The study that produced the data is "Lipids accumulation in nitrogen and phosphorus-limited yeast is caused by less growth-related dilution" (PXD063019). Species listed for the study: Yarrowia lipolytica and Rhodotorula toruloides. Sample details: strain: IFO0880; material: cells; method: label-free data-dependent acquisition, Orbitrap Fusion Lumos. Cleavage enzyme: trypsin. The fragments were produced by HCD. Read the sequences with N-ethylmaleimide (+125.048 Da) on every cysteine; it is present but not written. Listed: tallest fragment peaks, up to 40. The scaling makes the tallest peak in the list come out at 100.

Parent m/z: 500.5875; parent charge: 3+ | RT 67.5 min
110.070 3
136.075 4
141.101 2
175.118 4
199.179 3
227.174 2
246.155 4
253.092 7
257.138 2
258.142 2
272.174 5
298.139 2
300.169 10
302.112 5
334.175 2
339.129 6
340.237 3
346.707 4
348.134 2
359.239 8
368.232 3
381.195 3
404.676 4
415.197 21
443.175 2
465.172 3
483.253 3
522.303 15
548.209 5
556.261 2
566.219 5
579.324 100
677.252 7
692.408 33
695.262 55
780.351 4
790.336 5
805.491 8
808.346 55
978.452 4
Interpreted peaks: 110.07: imm. H; 136.08: imm. Y; 175.12: y1; 199.18: int(LL-CO); 227.17: int(LL); 246.16: y2; 253.09: b2; 334.18: int(LGY); 339.13: b6-H2O++; 346.71: y6++; 348.13: b6++; 359.24: y3; 404.68: b7++; 443.18: int(PDTE); 465.17: b4; 522.30: y4; 548.21: b5-H2O; 556.26: int(PDTEL); 566.22: b5; 579.32: y5; 677.25: b6-H2O; 692.41: y6; 695.26: b6; 780.35: a7; 790.34: b7-H2O; 805.49: y7; 808.35: b7; 978.45: b9
Proposed sequence: HDPDTELLGYLAR, near certain
Modifications: none; Chemical formula: C66H102N18O22; Calculated monoisotopic mass: 1498.7416 Da; Matched intensity: 85%; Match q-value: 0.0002